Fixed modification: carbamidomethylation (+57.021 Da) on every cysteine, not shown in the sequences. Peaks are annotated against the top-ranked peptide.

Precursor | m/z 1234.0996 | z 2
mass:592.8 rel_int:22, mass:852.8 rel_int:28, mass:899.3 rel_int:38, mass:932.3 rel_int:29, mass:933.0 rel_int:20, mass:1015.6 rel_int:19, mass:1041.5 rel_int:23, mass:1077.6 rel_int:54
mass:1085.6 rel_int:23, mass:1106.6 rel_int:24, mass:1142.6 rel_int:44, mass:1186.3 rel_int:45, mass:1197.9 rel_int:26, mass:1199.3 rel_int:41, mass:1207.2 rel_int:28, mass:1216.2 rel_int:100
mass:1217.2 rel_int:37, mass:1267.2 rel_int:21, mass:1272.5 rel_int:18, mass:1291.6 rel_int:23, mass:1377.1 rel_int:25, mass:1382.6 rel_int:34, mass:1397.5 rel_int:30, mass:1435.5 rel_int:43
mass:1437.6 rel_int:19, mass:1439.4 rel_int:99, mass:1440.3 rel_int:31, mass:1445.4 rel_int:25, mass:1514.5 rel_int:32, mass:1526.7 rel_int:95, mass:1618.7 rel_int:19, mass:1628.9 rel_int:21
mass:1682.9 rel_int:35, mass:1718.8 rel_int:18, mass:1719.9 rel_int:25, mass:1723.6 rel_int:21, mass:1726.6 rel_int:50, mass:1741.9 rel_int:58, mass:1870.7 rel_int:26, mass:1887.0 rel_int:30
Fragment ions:
1085.6	y10
1142.6	y11
1382.6	b14
1439.4	y14
1440.3	y14 isotope
1526.7	y15
1723.6	y17-H2O
1741.9	y17
1870.7	y18
Proposed peptide: GEILAIENTSPAEGAYSEGFVNAK
Assignment confidence: 90%
Runners-up: nothing close
Elemental formula: C108H167N27O39
Error: -2.8 ppm
Bonds covered: 6 of 23
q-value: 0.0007
Protein: Rieske domain-containing protein (KP509_16G079700, A0A8T2T092)
Location: 119-142
Organism: Ceratopteris richardii
Stretches of unproven order: G1-I6, N8-T9, P11-E13, A15-K24

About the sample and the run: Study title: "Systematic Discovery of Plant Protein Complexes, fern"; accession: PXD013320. The sample under study is from Ceratopteris richardii. The proteins had been digested by trypsin. Data acquired on Orbitrap Fusion. Fragment masses are of low resolution, good to about 0.5 m/z.